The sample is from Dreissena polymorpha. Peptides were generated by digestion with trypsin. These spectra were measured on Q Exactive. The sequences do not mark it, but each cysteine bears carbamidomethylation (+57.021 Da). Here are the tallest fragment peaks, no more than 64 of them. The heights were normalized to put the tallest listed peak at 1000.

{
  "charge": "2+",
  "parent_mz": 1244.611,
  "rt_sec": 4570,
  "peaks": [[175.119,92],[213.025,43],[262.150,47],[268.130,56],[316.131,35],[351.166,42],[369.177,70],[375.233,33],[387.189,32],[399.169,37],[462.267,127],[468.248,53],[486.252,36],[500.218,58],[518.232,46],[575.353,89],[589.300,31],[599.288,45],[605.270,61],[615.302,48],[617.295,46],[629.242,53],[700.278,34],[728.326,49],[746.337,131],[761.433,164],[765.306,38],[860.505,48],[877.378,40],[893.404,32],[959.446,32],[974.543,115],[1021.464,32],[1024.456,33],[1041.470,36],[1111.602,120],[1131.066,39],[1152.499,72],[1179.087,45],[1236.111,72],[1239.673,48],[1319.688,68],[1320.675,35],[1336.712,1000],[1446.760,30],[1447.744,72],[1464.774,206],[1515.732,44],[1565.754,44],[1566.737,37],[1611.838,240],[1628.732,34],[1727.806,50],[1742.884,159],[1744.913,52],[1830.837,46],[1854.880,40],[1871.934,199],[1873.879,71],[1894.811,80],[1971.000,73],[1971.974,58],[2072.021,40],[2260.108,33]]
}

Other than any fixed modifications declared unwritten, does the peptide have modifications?
No.

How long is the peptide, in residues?
21 residues long.

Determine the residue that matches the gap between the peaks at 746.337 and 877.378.
The spacing of 131.041 matches methionine (M), whose residue mass is 131.040.

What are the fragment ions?
175.119 y1 | 262.150 y2 | 375.233 y3 | 462.267 y4 | 575.353 y5 | 761.433 y6 | 860.505 y7 | 974.543 y8 | 1111.602 y9 | 1239.673 y10 | 1336.712 y11 | 1464.774 y12 | 1611.838 y13 | 1742.884 y14 | 1871.934 y15 | 1971.000 y16 | 2072.021 y17 | 2260.108 y19 | 1179.087 y20^2+ | 316.131 b3 | 518.232 b5 | 617.295 b6 | 746.337 b7 | 877.378 b8 | 1024.456 b9 | 1152.499 b10 | 1628.732 b14 | 1727.806 b15 | 1319.688 y11-NH3 | 1446.760 y12-H2O | 1447.744 y12-NH3 | 1854.880 y15-NH3 | 399.169 b4-H2O | 500.218 b5-H2O | 599.288 b6-H2O | 728.326 b7-H2O | 589.300 a6 | 1236.111 precursor-NH3^2+ | 387.189 internal PSTT | 486.252 internal PSTTV | 615.302 internal PSTTVE

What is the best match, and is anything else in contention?
MPSTTVEMFQPQHNVWLSLSR (almost certain, 99%)